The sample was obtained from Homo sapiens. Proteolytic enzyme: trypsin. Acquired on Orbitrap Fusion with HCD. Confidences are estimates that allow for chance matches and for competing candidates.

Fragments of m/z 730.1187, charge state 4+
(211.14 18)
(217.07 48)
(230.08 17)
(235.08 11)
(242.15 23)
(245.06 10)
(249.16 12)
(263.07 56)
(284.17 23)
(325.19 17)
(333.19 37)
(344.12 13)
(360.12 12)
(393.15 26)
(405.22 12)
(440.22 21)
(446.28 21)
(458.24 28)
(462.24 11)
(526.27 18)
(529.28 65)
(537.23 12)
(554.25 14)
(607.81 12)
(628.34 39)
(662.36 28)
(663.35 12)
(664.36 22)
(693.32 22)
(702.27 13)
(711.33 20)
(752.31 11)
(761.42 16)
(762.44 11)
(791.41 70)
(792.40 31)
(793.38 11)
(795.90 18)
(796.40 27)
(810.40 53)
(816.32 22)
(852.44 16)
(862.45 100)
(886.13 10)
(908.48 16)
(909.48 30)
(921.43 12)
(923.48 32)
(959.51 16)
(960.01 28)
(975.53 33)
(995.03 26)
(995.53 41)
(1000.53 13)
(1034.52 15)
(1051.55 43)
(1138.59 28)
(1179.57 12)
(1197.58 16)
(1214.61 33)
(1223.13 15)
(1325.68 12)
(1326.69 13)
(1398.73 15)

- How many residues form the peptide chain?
  Length: 25 residues.

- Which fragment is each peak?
  y_2 333.19 | y_3 446.28 | y_5 662.36 | y_6 761.42 | y_7 908.48 | y_11 1325.68 | y_13²⁺ 795.90 | y_14²⁺ 852.44 | y_16²⁺ 959.51 | y_17²⁺ 995.03 | y_21²⁺ 1223.13 | b_2 263.07 | b_3 360.12 | b_6 702.27 | b_7 816.32 | y_21-NH3²⁺ 1214.61 | b_2-H2O 245.06 | a_2 235.08 | internal-PLN 325.19 | internal-NDN 344.12 | internal-DPLN 440.22 | y_13²⁺ M+1 796.40 | y_16²⁺ M+1 960.01 | y_17²⁺ M+1 995.53 | y_11 M+1 1326.69

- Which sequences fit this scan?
  M[Oxidation]DPLNDNIATLLHQSSDKFVSELWK
Conf.: 0.98
Competing matches: none

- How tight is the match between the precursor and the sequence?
  m/z (calc) = 730.1155; error = +4.4 ppm.

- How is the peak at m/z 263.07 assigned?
  m/z: 263.07 | Ion: b_2 | Description: the first 2 residues (MD), charge 1+